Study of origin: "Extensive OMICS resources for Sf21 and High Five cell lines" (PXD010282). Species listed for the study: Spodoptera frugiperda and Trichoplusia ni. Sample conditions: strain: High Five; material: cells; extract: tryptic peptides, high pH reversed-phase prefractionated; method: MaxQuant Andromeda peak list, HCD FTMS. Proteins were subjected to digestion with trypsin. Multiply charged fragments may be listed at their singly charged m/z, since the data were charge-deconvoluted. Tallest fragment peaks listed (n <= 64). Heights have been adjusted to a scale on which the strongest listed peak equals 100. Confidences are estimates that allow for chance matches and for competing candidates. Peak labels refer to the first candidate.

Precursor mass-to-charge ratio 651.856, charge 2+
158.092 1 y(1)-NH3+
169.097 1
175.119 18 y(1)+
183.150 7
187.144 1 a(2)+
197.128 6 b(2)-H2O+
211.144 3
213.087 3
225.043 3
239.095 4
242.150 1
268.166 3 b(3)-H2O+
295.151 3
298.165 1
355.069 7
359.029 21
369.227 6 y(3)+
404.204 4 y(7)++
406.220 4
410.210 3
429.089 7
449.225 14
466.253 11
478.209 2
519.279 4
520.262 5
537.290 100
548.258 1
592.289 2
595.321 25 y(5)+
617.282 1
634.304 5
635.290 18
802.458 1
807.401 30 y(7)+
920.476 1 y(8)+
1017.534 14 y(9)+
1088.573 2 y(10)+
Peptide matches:
1. LTAPIPDPEPPR, probability 99%
Modifications: none; Theoretical neutral mass: 1301.6980 Da; Matched intensity: 33%; Bonds covered: 7 of 11; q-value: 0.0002